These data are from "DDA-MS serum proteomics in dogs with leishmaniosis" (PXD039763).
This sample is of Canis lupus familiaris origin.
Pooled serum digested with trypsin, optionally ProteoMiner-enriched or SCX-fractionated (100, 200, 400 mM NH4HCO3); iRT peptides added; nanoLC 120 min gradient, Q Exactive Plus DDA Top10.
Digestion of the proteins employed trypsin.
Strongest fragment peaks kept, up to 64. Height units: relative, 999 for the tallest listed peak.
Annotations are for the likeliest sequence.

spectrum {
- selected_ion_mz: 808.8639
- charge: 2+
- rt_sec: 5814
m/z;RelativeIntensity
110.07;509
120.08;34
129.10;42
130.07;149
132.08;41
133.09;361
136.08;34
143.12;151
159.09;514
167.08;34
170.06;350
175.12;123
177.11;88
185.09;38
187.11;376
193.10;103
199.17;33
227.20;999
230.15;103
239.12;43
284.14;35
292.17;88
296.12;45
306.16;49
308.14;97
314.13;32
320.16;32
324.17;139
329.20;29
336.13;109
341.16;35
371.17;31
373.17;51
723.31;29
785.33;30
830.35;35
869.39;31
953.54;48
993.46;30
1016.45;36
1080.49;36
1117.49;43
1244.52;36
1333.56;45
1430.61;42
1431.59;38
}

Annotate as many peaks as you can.
y(2)	187.11
y(3)	324.17
y(8)	869.39
y(9)	1016.45
y(10)	1117.49
y(12)	1333.56
b(2)	284.14
b(3)	371.17
b(12)	1430.61
y(3)-H2O	306.16
internal PSE-H2O	296.12
internal PSE	314.13
imm H	110.07
imm F	120.08
imm W	159.09

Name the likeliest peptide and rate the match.
WPSETFTC[Carbamidomethyl]NVAHPA, high